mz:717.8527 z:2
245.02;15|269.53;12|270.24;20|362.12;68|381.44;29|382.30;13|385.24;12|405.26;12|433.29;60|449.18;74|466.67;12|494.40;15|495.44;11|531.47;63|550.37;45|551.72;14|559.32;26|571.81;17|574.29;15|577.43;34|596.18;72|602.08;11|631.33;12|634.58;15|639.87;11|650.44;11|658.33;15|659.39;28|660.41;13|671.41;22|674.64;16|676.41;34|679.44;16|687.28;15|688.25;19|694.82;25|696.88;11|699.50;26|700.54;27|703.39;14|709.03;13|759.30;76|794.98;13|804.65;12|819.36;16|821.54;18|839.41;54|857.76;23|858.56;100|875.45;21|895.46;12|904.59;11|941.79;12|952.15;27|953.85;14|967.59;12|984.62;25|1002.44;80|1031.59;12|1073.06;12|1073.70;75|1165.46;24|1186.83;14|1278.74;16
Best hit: (+43.01)-LLYYYVQSPM(+15.99)V
Match probability: 90%
Runners-up: n/a
PTMs: carbamylation on the N-terminus and oxidation on M10
Elemental formula: C68H99N13O19S
Calculated mass: 1433.6901 Da
Precursor error: +0.5 ppm
Share of listed intensity explained: 51%
Backbone bonds with an ion: 8 of 10
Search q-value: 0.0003
Precursor neutral mass: 1433.691 Da
Interpreted peaks: 270.24 [b2], 362.12 [y3], 405.26 [a3], 433.29 [b3], 449.18 [y4], 559.32 [y5-H2O], 577.43 [y5], 596.18 [b4], 658.33 [y6-H2O], 676.41 [y6], 709.03 [precursor-H2O²⁺], 759.30 [b5], 839.41 [y7], 858.56 [b6], 1002.44 [y8], 1073.70 [b8], 1165.46 [y9], 1278.74 [y10]

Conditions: The biological material was derived from Bacillus subtilis subsp. subtilis str. 168. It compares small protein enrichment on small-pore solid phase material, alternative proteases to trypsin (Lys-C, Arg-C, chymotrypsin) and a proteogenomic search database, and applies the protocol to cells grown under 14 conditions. Protease: trypsin. Dissociation method: CID. Fragment tolerance: 0.5 m/z.